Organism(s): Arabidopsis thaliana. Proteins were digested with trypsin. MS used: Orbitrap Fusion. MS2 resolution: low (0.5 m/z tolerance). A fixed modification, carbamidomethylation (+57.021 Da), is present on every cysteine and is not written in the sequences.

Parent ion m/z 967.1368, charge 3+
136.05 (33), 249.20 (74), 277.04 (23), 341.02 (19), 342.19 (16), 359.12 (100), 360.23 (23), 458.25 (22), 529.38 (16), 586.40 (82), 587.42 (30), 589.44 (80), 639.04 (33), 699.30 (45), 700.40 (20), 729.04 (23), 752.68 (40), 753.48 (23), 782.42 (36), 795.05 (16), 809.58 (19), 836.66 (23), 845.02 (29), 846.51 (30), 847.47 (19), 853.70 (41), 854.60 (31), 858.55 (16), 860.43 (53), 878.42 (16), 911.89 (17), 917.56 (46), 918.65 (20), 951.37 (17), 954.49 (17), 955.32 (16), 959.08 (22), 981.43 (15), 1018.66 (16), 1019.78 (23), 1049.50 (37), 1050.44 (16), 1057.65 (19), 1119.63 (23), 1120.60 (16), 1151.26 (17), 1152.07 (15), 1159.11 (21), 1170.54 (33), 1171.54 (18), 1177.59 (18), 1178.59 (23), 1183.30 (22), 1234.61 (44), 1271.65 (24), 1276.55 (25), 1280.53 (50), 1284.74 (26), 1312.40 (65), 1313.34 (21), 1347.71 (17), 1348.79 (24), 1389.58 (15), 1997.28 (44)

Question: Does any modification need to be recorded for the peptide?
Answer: The answer is yes: oxidation on M19.

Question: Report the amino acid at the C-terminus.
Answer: Arginine, R.

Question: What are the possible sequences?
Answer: YIPSNTFSHYDQVLDTTAM(+15.99)LGAVPSR (very strong)

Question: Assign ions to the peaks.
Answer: y3 at 359.12, y6 at 586.40, a2 at 249.20, y24²⁺ at 1312.40, y9 at 917.56, y7 at 699.30, y12 at 1234.61, immonium Y at 136.05, y8 at 846.51, y6 isotope at 587.42, y3 isotope at 360.23, y11 at 1119.63, b2 at 277.04, y4 at 458.25, y7 isotope at 700.40, y9 isotope at 918.65, y8 isotope at 847.47, y13 at 1347.71, y10 or b18-H2O²⁺ at 1018.66, y11 isotope at 1120.60, y5 at 529.38

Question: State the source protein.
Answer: 5-methyltetrahydropteroyltriglutamate--homocysteine methyltransferase 2 (MS2, Q9SRV5), residues 56 to 81; it is shared, with other genes numbering 1.

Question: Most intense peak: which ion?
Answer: You are looking at y3 at m/z 359.12, which corresponds to the last 3 residues (PSR), charge 1+.

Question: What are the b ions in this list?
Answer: b2.